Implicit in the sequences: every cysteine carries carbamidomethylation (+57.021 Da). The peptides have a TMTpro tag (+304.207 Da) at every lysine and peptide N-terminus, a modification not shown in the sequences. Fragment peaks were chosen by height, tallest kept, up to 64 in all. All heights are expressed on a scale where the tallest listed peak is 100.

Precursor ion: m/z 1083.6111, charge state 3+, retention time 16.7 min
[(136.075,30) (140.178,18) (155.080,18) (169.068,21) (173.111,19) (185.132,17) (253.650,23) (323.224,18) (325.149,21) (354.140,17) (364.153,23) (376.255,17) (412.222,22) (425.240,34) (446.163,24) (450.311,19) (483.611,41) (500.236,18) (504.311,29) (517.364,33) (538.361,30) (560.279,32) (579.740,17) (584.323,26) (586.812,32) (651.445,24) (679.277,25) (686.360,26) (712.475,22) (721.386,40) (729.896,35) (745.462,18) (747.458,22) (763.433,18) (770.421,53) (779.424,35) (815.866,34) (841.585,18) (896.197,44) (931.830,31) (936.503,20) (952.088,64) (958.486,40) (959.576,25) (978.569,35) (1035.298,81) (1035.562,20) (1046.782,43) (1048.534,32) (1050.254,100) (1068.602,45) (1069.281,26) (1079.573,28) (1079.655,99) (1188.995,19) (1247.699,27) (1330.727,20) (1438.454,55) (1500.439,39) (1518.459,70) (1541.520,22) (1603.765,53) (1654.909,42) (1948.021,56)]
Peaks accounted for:
y2 +SK: 538.361
y3 +I: 651.445
b2 +QA: 504.311
b4 +LQ: 745.462
b9: 1330.727
Top candidate: QALQELTQNQVVLLDTLEQEISK
Probability: 0.60
Next best: anything else, 0.40
Observed mass: 3247.811 Da

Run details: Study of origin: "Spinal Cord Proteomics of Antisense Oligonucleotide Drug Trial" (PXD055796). Sample origin: Homo sapiens. Conditions of this sample: run type: fraction series; material: spinal cord tissue; extract: high-pH reversed-phase peptide fraction; fraction: 87. The digesting enzyme was trypsin. Instrument and fragmentation method: Orbitrap Astral, HCD.